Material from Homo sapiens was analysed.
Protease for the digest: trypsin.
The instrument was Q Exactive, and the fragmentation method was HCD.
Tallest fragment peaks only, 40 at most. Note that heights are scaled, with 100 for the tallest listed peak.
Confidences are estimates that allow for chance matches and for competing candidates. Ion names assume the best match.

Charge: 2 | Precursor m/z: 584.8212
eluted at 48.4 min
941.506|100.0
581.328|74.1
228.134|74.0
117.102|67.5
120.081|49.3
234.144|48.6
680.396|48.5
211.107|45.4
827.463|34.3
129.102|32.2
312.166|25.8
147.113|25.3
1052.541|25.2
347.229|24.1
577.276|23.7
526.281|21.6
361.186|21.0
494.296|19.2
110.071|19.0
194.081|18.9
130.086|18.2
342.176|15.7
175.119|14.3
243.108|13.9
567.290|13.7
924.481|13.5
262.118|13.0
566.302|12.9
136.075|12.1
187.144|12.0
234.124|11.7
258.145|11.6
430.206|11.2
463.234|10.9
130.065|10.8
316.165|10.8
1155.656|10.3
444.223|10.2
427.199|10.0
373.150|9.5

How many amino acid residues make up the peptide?
Residues: 10.

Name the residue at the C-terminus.
Lysine, symbol K.

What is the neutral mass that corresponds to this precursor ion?
Using (m/z − 1.00728) × 2, the mass is 1167.628 Da.

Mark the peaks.
120.081 -> Imm-F, 129.102 -> y1-H2O, 130.086 -> y1-NH3, 147.113 -> y1, 211.107 -> b2-NH3, 228.134 -> b2, 234.124 -> int NF-CO, 234.144 -> y2, 243.108 -> int QN, 262.118 -> int NF, 342.176 -> b3, 347.229 -> y3, 361.186 -> int NFV, 494.296 -> y4, 526.281 -> y9-H2O^2+, 581.328 -> y5, 680.396 -> y6, 827.463 -> y7, 924.481 -> y8-NH3, 941.506 -> y8, 1052.541 -> y9-NH3

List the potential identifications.
#1 VQNFVSFISK 99%

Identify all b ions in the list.
b2 and b3.

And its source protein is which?
Enoyl-CoA delta isomerase 1, mitochondrial (ECI1, P42126), residues 274 to 283.

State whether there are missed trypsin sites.
Count: 0.